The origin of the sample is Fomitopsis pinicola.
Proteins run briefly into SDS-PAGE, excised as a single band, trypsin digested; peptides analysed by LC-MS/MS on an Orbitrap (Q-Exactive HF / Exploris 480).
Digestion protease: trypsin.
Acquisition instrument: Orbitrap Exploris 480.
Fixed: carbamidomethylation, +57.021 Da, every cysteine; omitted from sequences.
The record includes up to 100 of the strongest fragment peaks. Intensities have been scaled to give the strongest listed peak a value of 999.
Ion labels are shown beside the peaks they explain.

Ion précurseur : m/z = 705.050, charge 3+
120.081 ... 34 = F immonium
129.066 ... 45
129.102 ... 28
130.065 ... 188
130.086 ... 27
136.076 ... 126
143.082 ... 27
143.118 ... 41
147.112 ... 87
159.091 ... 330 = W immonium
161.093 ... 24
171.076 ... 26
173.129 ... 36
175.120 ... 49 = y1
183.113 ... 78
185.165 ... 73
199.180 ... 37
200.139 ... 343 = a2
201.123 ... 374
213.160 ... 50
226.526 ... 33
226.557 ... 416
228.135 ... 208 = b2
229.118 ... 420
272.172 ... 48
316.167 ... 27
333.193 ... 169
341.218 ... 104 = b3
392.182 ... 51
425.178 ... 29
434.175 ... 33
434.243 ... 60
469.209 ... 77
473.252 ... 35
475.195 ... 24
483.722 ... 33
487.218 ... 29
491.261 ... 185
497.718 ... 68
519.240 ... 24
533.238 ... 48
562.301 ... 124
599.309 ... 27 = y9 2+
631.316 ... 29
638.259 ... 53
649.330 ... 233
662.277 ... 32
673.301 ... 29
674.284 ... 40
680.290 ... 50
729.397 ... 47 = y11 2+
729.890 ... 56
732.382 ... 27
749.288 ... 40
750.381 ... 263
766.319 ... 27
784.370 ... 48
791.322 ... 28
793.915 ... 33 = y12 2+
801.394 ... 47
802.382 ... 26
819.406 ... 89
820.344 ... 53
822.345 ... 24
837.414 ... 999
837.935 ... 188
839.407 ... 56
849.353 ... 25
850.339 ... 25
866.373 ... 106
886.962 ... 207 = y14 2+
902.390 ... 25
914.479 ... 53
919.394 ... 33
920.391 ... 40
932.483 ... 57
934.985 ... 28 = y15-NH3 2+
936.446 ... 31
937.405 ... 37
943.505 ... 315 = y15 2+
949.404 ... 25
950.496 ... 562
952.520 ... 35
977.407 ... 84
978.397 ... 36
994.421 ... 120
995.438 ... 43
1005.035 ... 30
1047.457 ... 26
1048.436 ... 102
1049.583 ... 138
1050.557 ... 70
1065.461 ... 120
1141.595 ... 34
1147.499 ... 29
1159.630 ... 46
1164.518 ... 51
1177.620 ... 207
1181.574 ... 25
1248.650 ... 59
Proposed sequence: NILVSEFLVRPWAEHFR
How sure: 0.90
Monoisotopic mass: 2112.1269 Da | Share of listed intensity explained: 18% | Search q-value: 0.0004 | Protein: Glycoside hydrolase family 5 domain-containing protein (FOMPIDRAFT_127526, S8EBG0) | Position in protein: 420-436 | Precursor neutral mass: 2112.128 Da | Residues whose order the peaks leave open: N1-I2, V4-S5, F7-L8, V9-F16